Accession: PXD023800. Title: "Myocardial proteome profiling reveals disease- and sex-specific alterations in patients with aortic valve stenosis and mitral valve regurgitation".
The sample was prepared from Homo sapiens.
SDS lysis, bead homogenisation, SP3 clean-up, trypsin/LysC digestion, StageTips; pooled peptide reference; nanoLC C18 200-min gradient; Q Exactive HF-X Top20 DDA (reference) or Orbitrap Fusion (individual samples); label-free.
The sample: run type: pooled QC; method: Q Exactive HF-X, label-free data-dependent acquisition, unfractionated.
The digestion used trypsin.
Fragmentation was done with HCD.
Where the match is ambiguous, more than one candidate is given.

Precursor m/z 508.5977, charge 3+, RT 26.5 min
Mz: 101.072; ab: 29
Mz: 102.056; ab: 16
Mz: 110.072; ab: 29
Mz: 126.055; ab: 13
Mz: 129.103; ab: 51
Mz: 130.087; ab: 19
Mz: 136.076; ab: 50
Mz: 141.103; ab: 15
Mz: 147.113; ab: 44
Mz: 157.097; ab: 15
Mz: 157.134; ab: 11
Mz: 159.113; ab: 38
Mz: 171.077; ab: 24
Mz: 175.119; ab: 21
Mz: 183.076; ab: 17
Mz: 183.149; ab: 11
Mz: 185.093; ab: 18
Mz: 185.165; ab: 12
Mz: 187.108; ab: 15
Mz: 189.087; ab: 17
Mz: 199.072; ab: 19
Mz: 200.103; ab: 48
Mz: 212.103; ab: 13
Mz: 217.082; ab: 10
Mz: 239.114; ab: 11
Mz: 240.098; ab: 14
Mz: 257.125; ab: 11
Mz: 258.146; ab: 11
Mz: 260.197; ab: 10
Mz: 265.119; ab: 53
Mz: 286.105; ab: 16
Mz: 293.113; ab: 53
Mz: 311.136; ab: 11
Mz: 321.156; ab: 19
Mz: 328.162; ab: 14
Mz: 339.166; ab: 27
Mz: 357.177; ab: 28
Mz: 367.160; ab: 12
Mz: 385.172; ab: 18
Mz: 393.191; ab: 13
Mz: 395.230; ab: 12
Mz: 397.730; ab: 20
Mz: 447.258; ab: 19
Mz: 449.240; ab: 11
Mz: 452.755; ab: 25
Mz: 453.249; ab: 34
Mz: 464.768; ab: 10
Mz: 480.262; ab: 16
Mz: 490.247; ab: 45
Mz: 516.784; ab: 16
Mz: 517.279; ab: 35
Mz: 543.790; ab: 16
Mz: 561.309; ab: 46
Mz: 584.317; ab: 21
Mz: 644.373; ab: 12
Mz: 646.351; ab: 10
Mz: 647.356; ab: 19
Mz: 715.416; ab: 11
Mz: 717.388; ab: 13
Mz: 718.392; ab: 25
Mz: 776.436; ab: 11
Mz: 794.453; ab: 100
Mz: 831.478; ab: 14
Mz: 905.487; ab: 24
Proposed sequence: ESSVAQQPLHTAQK - 90%
Mods: none
Calculated monoisotopic mass: 1522.7740 Da
Mass error: -1.8 ppm
Explained intensity: 45%
Protein match: Glutamyl-tRNA(Gln) amidotransferase subunit B, mitochondrial (GATB, O75879)
Precursor neutral mass: 1522.771 Da
Residues the ladder does not order: E1-S2, S3-V4, A5-Q7, P8-L9, T11-Q13
Fragment assignments:
  147.113 y1
  447.258 y4
  584.317 y5
  794.453 y7
  397.730 y7(2+)
  561.309 y10(2+)
  217.082 b2
  129.103 y1-18
  130.087 y1-17
  258.146 y2-17
  776.436 y7-18
  905.487 y8-17
  452.755 y8-18(2+)
  453.249 y8-17(2+)
  516.784 y9-18(2+)
  517.279 y9-17(2+)
  199.072 b2-18
  286.105 b3-18
  385.172 b4-18
  102.056 a1
  189.087 a2
  328.162 internal AQQ
  101.072 imm. Q
  110.072 imm. H